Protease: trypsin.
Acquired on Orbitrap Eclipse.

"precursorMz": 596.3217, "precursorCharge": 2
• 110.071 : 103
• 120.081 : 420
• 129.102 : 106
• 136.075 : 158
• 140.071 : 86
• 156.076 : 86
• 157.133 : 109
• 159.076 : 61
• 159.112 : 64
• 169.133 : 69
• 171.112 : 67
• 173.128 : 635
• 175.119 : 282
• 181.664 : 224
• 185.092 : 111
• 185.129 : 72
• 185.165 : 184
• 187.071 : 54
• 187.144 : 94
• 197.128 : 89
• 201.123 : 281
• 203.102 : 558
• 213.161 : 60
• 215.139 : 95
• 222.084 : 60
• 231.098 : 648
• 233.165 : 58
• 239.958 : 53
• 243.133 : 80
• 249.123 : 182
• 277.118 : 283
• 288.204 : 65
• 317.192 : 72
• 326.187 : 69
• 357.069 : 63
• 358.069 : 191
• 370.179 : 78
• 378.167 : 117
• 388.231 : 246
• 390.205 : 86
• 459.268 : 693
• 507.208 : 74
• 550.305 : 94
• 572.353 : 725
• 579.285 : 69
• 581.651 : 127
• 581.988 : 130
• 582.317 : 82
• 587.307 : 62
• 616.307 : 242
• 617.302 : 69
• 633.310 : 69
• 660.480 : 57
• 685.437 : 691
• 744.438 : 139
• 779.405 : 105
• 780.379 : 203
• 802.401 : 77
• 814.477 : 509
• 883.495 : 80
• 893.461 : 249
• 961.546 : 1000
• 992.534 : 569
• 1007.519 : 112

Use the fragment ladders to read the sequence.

The neutral mass of the precursor (m/z 596.3217, 2+) is 1190.629 Da.

y ladder as read from the C-terminus, with water plus a proton (19.018) as the base:
y1 175.119: +156.101 = R
y3 317.192: +142.073 = maybe A + A
y4 388.231: +71.039 = A
y5 459.268: +71.037 = A
y6 572.353: +113.085 = L/I
y7 685.437: +113.084 = L/I
y8 814.477: +129.040 = E
y9 961.546: +147.069 = F
Remaining mass between the last y ion and MH+: 230.09 = tentatively E + T, or M + V, order unknown

b ladder, starting at 1.007 for a proton, read from the N-terminus:
b2 231.098: +230.091 = tentatively E + T, or M + V, order unknown
b3 378.167: +147.069 = F
b4 507.208: +129.041 = E

Together the steps give <230.091>FELLAA<142.073>R, with each open stretch written as its mass. Each L may be isoleucine.

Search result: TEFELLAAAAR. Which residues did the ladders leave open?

TE accounts for the 230.091 gap (calc. 230.090).
AA accounts for the 142.073 gap (calc. 142.074).
Calculated mass 1190.630 Da; observed 1190.629 Da.

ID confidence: 0.99
Annotated peaks: Imm-F at 120.081; int LA-CO at 157.133; y1 at 175.119; int LA at 185.129; a2 at 203.102; int EL-CO at 215.139; b2 at 231.098; int EL at 243.133; int EF-CO at 249.123; int EF at 277.118; y3 at 317.192; b3 at 378.167; y4 at 388.231; int FEL at 390.205; y5 at 459.268; b4 at 507.208; y6 at 572.353; y7 at 685.437; y8 at 814.477; y9 at 961.546